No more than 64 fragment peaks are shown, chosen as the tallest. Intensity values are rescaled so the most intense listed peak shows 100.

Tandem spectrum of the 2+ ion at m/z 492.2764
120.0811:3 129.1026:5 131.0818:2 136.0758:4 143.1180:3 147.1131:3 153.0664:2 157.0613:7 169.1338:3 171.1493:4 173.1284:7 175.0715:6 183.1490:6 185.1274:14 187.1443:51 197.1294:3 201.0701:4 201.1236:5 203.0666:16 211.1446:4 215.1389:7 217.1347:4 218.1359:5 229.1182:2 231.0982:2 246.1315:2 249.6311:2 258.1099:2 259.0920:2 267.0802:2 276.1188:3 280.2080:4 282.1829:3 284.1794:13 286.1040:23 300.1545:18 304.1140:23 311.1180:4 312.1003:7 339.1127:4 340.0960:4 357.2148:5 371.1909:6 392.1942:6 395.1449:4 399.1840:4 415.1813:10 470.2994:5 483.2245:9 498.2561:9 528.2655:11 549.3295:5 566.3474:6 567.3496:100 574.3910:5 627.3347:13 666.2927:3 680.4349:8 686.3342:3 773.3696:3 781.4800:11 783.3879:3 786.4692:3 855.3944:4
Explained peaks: 175.0715: a_2; 183.1490: internal LP-28; 185.1274: y_1; 187.1443: internal TL-28; 197.1294: internal TL-18; 203.0666: b_2; 211.1446: internal LP; 215.1389: internal TL; 276.1188: a_3; 282.1829: internal PLA; 284.1794: y_5^2; 286.1040: b_3-18; 304.1140: b_3; 357.2148: y_3; 399.1840: b_4-18; 470.2994: y_4; 567.3496: y_5; 627.3347: b_6; 680.4349: y_6; 781.4800: y_7
Match: SDTLPLATR[Label:13C(6)15N(4)]
Match confidence: very strong
Other candidates: n/a
Mods: a heavy SILAC label on R9 | Elemental formula: C35[13C]6H72N8[15N]4O15 | Calculated mass: 982.5323 Da | Precursor mass error: +6.1 ppm | Explained intensity: 60% | Cleavages seen: 6 of 8 | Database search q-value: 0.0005 | Residues whose order the peaks leave open: S1-D2, A7-T8

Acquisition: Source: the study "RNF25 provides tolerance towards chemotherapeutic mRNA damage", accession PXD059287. Organism(s): Homo sapiens. Recorded for this sample: strain: HAP1; material: cells; dose: 5 µM; time: 4 hours; extract: diGly (ubiquitin remnant) peptide enrichment. Protease for the digest: trypsin. MS/MS on Q Exactive Plus, fragmentation by HCD.